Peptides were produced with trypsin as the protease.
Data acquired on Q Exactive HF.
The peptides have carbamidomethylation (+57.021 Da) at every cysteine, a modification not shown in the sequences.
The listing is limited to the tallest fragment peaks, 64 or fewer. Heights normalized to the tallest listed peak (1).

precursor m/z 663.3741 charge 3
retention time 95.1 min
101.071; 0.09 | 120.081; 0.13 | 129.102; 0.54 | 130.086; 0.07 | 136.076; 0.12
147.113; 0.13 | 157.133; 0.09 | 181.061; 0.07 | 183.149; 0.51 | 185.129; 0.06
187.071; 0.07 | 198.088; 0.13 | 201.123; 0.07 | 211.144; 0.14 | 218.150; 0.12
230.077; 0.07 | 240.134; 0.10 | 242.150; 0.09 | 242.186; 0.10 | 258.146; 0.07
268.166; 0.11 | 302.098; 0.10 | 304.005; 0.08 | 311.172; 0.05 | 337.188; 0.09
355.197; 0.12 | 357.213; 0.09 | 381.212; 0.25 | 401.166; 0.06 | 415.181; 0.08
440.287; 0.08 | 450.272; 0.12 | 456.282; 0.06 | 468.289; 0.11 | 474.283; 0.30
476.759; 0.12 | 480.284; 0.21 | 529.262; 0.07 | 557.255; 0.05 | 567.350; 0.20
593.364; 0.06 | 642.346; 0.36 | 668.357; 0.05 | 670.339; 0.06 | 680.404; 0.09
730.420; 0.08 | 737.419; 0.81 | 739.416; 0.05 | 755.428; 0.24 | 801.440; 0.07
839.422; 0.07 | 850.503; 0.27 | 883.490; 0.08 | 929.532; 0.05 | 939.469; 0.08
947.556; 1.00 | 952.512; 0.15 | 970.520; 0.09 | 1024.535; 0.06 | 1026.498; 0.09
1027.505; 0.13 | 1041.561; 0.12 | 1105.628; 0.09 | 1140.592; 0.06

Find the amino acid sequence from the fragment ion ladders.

Precursor: m/z 663.3741; charge: 3+; neutral mass: 1987.100 Da.

y-ion ladder, read starting at the C-terminus, from H2O plus a proton (19.018):
y1 147.113: +128.095 = K
y2 218.150: +71.037 = A
y3 381.212: +163.062 = Y
y4 480.284: +99.072 = V
y5 593.364: +113.080 = L/I
y6 680.404: +87.040 = S
y7 737.419: +57.015 = G
y8 850.503: +113.084 = L/I
y9 947.556: +97.053 = P
y11 1105.628: +158.072 = a gap that could be A + S, or G + T
Difference between MH+ and the last y ion: 882.48 = a stretch of undetermined residues

From a start of one proton (1.007), the b ions read from the N-terminal end:
b2 242.186: +241.179 = a gap that could be K + L/I
b4 456.282: +214.096 = a gap that could be D + V
b 642.346: +186.064 = a gap that could be W, or A + D, or E + G
b 755.428: +113.082 = L/I
b 883.490: +128.062 = Q
b 970.520: +87.030 = S
b 1041.561: +71.041 = A

That gives (241.179 Da)(214.096 Da)(186.064 Da)LQSAPLGSLVYAK; these steps do not settle the rest. Mass does not tell L from I, so L stands for either.

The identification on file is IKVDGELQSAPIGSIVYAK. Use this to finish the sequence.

241.179 Da is IK, whose residues add up to 241.179.
214.096 Da is VD, whose residues add up to 214.095.
186.064 Da is GE, whose residues add up to 186.064.
Calculated mass 1987.099 Da; observed 1987.100 Da.

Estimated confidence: 99%
Explained peaks: 101.071 Imm-Q, 129.102 y1-H2O, 130.086 y1-NH3, 136.076 Imm-Y, 147.113 y1, 183.149 int PI-CO, 187.071 int GE, 201.123 y2-NH3, 211.144 int PI, 218.150 y2, 240.134 int IGS-H2O, 242.150 int LQ, 242.186 b2, 258.146 int IGS, 268.166 int PIG, 302.098 int DGE, 355.197 int PIGS, 357.213 int GSIV, 381.212 y3, 401.166 int VDGE, 415.181 int DGEL, 456.282 b4, 474.283 y9 2+, 476.759 b9-H2O 2+, 480.284 y4, 567.350 int PIGSIV, 593.364 y5, 642.346 b6, 680.404 y6, 737.419 y7, 755.428 b7, 850.503 y8, 883.490 b8, 947.556 y9, 952.512 b9-H2O, 970.520 b9, 1024.535 b10-NH3, 1041.561 b10, 1105.628 y11